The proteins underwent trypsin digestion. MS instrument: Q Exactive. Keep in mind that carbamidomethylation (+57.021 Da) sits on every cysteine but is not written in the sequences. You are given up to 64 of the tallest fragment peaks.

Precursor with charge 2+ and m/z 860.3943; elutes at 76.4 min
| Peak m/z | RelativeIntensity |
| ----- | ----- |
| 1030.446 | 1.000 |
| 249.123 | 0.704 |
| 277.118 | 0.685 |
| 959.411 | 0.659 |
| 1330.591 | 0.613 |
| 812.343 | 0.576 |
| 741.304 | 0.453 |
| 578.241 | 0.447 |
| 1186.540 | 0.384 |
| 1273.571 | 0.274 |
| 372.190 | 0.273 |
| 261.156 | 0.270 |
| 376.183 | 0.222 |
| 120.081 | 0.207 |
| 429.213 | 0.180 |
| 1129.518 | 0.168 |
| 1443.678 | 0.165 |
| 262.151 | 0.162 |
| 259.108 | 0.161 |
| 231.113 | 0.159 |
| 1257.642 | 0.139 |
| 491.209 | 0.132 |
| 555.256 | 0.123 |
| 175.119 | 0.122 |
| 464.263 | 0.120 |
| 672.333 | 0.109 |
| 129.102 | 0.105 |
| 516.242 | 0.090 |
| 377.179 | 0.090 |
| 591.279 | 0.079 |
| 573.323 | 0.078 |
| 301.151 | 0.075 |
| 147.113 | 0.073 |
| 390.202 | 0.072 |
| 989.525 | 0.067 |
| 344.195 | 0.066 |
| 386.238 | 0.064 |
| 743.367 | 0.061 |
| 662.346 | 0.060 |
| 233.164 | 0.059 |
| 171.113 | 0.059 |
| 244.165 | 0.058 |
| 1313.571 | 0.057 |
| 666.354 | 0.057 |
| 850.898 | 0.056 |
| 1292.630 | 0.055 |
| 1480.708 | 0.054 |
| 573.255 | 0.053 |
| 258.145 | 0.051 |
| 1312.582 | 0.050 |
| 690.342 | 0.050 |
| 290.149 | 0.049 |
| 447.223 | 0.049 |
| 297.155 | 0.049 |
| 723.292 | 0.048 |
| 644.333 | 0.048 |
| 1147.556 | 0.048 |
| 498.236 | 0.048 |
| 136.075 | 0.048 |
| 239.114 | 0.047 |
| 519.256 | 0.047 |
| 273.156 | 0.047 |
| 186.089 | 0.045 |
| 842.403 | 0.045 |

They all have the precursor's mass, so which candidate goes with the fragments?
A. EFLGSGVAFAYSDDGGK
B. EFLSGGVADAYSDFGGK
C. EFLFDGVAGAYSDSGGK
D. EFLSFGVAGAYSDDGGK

Choice A (EFLGSGVAFAYSDDGGK).

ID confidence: confident
Peak identities:
147.113: y1
261.156: y3
376.183: y4
491.209: y5
578.241: y6
741.304: y7
812.343: y8
959.411: y9
1030.446: y10
1129.518: y11
1186.540: y12
1273.571: y13
1330.591: y14
1443.678: y15
277.118: b2
390.202: b3
447.223: b4
591.279: b6
690.342: b7
129.102: y1-H2O
723.292: y7-H2O
1312.582: y14-H2O
1313.571: y14-NH3
259.108: b2-H2O
372.190: b3-H2O
429.213: b4-H2O
516.242: b5-H2O
672.333: b7-H2O
743.367: b8-H2O
249.123: a2
171.113: int(LG)
258.145: int(LGS)
290.149: int(AFA)
301.151: int(GSGV)
120.081: Imm-F
136.075: Imm-Y